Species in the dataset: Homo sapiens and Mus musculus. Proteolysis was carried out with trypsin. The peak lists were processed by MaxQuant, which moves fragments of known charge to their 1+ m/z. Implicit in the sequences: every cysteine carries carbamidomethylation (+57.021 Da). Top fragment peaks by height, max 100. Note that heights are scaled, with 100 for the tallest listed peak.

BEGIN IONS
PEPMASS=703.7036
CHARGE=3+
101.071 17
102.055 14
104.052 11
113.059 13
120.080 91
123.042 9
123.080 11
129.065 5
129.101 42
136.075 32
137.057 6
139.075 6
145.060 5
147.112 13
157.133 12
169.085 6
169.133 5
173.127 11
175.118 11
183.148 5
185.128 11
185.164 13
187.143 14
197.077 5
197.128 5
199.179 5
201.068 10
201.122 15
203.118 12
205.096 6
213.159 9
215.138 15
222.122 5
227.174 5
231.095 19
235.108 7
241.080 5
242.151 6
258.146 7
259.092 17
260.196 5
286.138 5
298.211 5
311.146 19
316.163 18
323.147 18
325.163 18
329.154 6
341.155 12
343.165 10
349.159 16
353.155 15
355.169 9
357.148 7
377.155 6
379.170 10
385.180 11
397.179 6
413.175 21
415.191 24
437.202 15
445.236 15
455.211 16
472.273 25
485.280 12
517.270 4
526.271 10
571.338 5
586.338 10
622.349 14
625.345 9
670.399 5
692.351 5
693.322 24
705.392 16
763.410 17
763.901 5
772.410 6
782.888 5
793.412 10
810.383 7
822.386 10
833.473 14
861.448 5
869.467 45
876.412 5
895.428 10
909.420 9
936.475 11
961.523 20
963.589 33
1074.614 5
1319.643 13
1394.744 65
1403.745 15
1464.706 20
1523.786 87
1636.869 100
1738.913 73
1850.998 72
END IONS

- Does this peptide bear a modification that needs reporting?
  No, there is none to report.

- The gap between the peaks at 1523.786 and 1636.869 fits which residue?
  Difference 113.083, in line with leucine or isoleucine (L/I) (residue mass 113.084).

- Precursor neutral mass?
  By the relation M = (m/z − 1.00728) × 3, M is 2108.089 Da.

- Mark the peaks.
  175.118 is y1+ +R | 517.270 is y4+ +NVE | 793.412 is y6+ +YI | 1394.744 is y11+ | 1523.786 is y12+ +E | 1636.869 is y13+ +L | 869.467 is y14++ +T | 1850.998 is y15+ +L | 259.092 is b2+ +EE | 241.080 is b2-H2O+ | 455.211 is b4-H2O+ | 102.055 is a1+ | 231.095 is a2+ | 101.071 is immonium Q | 120.080 is immonium F | 136.075 is immonium Y

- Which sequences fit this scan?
  EELTLEGIRQFYINVER
Reliability: 0.99

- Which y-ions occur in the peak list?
  y1, y4, y6, y11, y12, y13, y14 and y15.

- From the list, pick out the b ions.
  b2.

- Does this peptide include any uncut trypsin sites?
  The missed-cleavage count is 1, with no cut after R9.